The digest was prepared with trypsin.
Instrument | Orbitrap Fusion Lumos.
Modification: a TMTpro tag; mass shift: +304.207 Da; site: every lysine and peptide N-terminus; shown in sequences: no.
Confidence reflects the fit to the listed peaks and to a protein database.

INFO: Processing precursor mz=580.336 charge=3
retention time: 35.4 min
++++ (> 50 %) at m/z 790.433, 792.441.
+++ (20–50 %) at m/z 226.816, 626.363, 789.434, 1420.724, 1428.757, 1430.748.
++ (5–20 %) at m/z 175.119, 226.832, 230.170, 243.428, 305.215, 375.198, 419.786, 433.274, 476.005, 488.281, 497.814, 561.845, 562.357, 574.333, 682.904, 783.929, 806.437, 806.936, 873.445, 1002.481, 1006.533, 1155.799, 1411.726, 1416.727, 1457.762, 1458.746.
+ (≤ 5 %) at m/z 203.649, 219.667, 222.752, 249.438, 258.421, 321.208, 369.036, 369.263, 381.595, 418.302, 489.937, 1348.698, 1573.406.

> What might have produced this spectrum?
KEQQEIAER [99%]

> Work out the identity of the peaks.
175.119 y1, 375.198 y3, 488.281 y4, 873.445 y7, 1002.481 y8, 369.263 b1^2, 497.814 b3^2, 561.845 b4^2, 626.363 b5^2, 682.904 b6^2, 574.333 p-H2O^3, 305.215 whole tag

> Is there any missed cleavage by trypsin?
1, located after K1.